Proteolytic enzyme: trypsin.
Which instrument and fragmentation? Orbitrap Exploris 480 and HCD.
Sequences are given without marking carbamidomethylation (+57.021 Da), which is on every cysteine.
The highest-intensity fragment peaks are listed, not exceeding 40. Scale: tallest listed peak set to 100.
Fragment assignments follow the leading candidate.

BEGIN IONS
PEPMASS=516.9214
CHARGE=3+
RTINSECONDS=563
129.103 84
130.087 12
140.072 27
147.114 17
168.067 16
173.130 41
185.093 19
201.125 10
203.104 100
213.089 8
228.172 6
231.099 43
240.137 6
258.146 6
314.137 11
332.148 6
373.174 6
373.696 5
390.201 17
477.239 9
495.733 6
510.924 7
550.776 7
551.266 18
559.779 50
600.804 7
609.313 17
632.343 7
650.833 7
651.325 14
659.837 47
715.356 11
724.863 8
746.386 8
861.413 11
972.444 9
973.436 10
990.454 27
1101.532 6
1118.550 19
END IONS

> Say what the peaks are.
147.114 is y(1); 390.201 is y(3); 632.343 is y(5); 746.386 is y(6); 373.696 is y(6) 2+; 861.413 is y(7); 990.454 is y(8); 495.733 is y(8) 2+; 1118.550 is y(9); 559.779 is y(9) 2+; 609.313 is y(10) 2+; 659.837 is y(11) 2+; 231.099 is b(2); 332.148 is b(3); 129.103 is y(1)-H2O; 130.087 is y(1)-NH3; 258.146 is y(2)-H2O; 373.174 is y(3)-NH3; 972.444 is y(8)-H2O; 973.436 is y(8)-NH3; 1101.532 is y(9)-NH3; 550.776 is y(9)-H2O 2+; 551.266 is y(9)-NH3 2+; 600.804 is y(10)-NH3 2+; 650.833 is y(11)-H2O 2+; 651.325 is y(11)-NH3 2+; 715.356 is y(12)-H2O 2+; 213.089 is b(2)-H2O; 314.137 is b(3)-H2O; 203.104 is a(2); 510.924 is prec-H2O 3+; 173.130 is TV-CO internal; 201.125 is TV internal; 228.172 is VK internal

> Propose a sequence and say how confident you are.
TETVKEDNNKNEK
Estimated confidence: very high

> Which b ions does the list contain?
b2 and b3.

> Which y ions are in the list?
y1, y3, y5, y6, y7, y8, y9, y10 and y11.

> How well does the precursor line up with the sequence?
By calculation the m/z is 516.9215, which means an error of -0.2 ppm.

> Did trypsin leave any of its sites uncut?
2, on the C-terminal side of K5 and K10.